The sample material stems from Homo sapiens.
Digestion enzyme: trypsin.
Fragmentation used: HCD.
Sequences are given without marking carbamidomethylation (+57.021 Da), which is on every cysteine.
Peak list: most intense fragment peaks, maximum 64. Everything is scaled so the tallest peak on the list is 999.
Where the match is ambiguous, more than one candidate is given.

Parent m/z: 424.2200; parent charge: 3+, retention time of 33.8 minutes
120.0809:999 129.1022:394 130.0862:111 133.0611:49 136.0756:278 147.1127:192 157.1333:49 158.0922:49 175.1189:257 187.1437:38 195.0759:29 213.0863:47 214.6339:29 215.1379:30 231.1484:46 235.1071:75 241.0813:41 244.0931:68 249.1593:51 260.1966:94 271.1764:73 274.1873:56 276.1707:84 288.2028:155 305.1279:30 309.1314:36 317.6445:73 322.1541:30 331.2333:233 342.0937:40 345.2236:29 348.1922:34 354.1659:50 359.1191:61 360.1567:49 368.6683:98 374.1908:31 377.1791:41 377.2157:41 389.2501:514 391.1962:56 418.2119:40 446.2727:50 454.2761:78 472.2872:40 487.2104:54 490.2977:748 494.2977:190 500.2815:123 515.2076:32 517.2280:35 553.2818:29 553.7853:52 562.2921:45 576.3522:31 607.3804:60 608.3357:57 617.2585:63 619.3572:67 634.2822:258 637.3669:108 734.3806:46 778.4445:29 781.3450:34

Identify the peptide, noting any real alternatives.
FKDQDFTTLR (almost certain, 99%)

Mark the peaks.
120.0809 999 imm. F
129.1022 394 n/a
130.0862 111 n/a
133.0611 49 n/a
136.0756 278 n/a
147.1127 192 n/a
157.1333 49 n/a
158.0922 49 y1-NH3
175.1189 257 y1
187.1437 38 TL-CO internal
195.0759 29 n/a
213.0863 47 n/a
214.6339 29 n/a
215.1379 30 TL internal
231.1484 46 n/a
235.1071 75 n/a
241.0813 41 n/a
244.0931 68 DQ internal
249.1593 51 n/a
260.1966 94 n/a
271.1764 73 y2-NH3
274.1873 56 n/a
276.1707 84 b2
288.2028 155 y2
305.1279 30 n/a
309.1314 36 b5-NH3 2+
317.6445 73 b5 2+
322.1541 30 n/a
331.2333 233 n/a
342.0937 40 n/a
345.2236 29 n/a
348.1922 34 n/a
354.1659 50 n/a
359.1191 61 DQD internal
360.1567 49 n/a
368.6683 98 n/a
374.1908 31 n/a
377.1791 41 n/a
377.2157 41 n/a
389.2501 514 y3
391.1962 56 b3
418.2119 40 p-H2O 3+
446.2727 50 n/a
454.2761 78 n/a
472.2872 40 y4-H2O
487.2104 54 KDQD internal
490.2977 748 y4
494.2977 190 n/a
500.2815 123 n/a
515.2076 32 n/a
517.2280 35 n/a
553.2818 29 y9-H2O 2+
553.7853 52 n/a
562.2921 45 y9 2+
576.3522 31 n/a
607.3804 60 n/a
608.3357 57 n/a
617.2585 63 b5-NH3
619.3572 67 y5-H2O
634.2822 258 b5
637.3669 108 y5
734.3806 46 y6-H2O
778.4445 29 n/a
781.3450 34 b6

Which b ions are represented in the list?
b2, b3, b5 and b6.